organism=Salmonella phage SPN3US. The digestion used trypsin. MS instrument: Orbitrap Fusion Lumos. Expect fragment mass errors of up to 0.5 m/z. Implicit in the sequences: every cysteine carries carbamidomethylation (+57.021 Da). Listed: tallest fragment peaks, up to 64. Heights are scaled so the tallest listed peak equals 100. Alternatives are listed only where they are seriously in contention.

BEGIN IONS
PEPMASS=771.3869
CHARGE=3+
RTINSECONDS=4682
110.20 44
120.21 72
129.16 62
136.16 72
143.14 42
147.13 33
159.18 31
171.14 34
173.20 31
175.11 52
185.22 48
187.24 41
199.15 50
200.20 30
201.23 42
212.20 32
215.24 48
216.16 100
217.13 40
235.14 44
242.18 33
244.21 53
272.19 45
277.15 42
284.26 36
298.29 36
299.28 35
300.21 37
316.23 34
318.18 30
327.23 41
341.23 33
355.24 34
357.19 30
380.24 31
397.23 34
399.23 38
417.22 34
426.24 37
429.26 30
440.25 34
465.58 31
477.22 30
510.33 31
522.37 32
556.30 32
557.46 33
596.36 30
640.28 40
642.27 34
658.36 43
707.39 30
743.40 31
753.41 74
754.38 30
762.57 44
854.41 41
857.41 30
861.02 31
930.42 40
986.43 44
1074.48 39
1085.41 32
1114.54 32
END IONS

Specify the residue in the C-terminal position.
Arginine (R)

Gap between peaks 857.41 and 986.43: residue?
The gap comes to 129.02. The residue that fits is glutamate (E), residue mass 129.04.

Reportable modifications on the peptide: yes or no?
No, there is none to report.

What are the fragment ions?
110.20 -> immonium H; 175.11 -> y(1); 201.23 -> b(3)^2+; 244.21 -> a(2); 272.19 -> b(2); 440.25 -> y(3); 522.37 -> b(11)^2+; 857.41 -> y(7); 930.42 -> b(10); 986.43 -> y(8); 1085.41 -> y(9); 1114.54 -> b(12)

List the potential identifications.
#1 DRESGGTGLGLAIVESAMQQHR: 0.99

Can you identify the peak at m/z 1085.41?
The signal at m/z 1085.41 corresponds to y(9), namely the last 9 residues (VESAMQQHR), charge 1+.

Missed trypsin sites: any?
Missed after R2; count 1.

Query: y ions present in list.
y1, y3, y7, y8 and y9.

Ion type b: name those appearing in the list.
b2, b3, b10, b11 and b12.